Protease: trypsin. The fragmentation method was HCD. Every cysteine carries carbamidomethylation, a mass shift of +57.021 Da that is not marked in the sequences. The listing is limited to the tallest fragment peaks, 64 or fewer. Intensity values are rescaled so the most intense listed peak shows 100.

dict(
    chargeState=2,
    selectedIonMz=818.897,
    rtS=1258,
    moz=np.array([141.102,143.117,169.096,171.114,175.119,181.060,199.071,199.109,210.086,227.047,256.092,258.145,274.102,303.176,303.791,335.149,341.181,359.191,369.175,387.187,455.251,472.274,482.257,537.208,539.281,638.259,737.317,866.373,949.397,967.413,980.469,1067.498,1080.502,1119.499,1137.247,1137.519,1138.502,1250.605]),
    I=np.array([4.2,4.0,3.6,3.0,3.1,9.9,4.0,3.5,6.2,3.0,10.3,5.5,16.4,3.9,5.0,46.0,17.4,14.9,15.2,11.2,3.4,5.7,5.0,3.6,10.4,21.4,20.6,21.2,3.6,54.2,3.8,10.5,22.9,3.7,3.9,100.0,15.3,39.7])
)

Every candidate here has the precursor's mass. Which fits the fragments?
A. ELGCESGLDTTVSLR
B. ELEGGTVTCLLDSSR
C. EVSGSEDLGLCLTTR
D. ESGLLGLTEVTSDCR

Option: D; peptide: ESGLLGLTEVTSDCR. The b and y ion matches total 1 for A, 1 for B, 1 for C and 12 for D.

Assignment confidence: 99%
Annotated peaks: 143.117 (internal GL-28), 171.114 (internal GL), 175.119 (y1), 199.071 (b2-18), 256.092 (b3-18), 258.145 (internal SGL), 274.102 (b3), 335.149 (y2), 359.191 (a4), 369.175 (b4-18), 387.187 (b4), 482.257 (b5-18), 537.208 (y4), 539.281 (b6-18), 638.259 (y5), 737.317 (y6), 866.373 (y7), 949.397 (y8-18), 967.413 (y8), 1080.502 (y9), 1119.499 (y10-18), 1137.519 (y10), 1250.605 (y11)